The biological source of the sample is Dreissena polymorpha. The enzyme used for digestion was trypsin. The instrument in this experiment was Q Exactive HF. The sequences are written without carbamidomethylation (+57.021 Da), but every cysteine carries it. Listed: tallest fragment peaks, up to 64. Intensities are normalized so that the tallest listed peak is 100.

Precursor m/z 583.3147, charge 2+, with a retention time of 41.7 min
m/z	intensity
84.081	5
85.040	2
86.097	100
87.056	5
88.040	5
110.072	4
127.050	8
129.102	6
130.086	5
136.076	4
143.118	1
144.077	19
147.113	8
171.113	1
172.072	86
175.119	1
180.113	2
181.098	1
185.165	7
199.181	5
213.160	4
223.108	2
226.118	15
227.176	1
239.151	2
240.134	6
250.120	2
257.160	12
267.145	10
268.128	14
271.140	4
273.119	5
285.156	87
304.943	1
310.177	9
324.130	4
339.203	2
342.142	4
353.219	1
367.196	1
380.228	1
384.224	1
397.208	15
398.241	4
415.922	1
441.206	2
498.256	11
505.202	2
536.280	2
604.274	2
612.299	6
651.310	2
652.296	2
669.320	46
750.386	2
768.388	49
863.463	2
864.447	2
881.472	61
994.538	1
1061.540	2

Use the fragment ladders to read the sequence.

The precursor ion at m/z 583.3147 carries charge 2+, so its neutral mass is 1164.615 Da.

y series, reading in from the C-terminus, initial value water plus a proton (19.018):
y1 147.113: +128.095 = K
y2 310.177: +163.064 = Y
y3 397.208: +87.031 = S
y4 498.256: +101.048 = T
y5 612.299: +114.043 = N
y6 669.320: +57.021 = G
y7 768.388: +99.068 = V
y8 881.472: +113.084 = L/I
Interval from the last y ion to the full peptide (MH+): 284.15 = maybe Q + R; order not shown

b series | from N-terminus | start H+ (1.007):
b2 172.072: +171.065 = maybe G + N; order not shown
b3 285.156: +113.084 = L/I
b4 398.241: +113.085 = L/I

Sequence with mass gaps: (171.065 Da)LLVGNTSYK. Leu and Ile weigh the same, so both are written L.

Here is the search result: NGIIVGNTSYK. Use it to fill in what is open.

NG weighs 171.064, for the gap of 171.065.
Calculated mass 1164.614 Da; observed 1164.615 Da.

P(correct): 0.99
Peak labels: [(86.097, "imm L/I"), (285.156, "b3"), (172.072, "b2"), (881.472, "y8"), (768.388, "y7"), (669.320, "y6"), (144.077, "a2"), (397.208, "y3"), (268.128, "b3-NH3"), (257.160, "a3"), (498.256, "y4"), (267.145, "b3-H2O"), (310.177, "y2"), (147.113, "y1"), (185.165, "int. IV-CO"), (612.299, "y5"), (129.102, "y1-H2O"), (199.181, "int. II-CO"), (87.056, "a1"), (130.086, "y1-NH3"), (84.081, "imm K-NH3"), (273.119, "int. GNT"), (136.076, "imm Y"), (213.160, "int. IV"), (398.241, "b4"), (271.140, "int. VGN"), (863.463, "y8-H2O"), (651.310, "y6-H2O"), (864.447, "y8-NH3"), (652.296, "y6-NH3"), (384.224, "int. IVGN"), (227.176, "int. II"), (143.118, "int. GI-CO"), (171.113, "int. GI"), (380.228, "b4-H2O")]